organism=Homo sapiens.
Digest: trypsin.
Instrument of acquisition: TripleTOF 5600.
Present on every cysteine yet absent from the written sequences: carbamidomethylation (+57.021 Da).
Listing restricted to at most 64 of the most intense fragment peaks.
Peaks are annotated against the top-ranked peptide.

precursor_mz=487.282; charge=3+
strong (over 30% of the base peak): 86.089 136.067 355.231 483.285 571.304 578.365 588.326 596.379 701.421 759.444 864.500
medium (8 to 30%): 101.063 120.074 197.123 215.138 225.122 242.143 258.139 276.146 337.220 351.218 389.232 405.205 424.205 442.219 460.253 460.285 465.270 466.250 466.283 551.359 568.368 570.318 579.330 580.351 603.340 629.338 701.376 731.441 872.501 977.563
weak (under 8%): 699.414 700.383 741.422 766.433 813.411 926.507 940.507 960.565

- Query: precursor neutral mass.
  Result 1458.824 Da; calc: (m/z − 1.00728) × 3.

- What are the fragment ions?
  460.285 (y4); 588.326 (y5 +Q); 701.421 (y6 +L); 351.218 (y6^2); 977.563 (y8 +LY); 355.231 (b3 +QLL); 483.285 (b4 +Q); 596.379 (b5 +L); 759.444 (b6 +Y); 570.318 (y5-H2O); 571.304 (y5-NH3); 225.122 (b2-NH3); 337.220 (b3-H2O); 578.365 (b5-H2O); 741.422 (b6-H2O)

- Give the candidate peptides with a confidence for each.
  QLLQLYLQALEK [high, 99%]

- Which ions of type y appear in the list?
  y4, y5, y6 and y8.

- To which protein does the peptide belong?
  DNA fragmentation factor subunit alpha (DFFA, O00273), residues 190 to 201.

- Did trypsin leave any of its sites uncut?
  Count: 0.

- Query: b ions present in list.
  b3, b4, b5 and b6.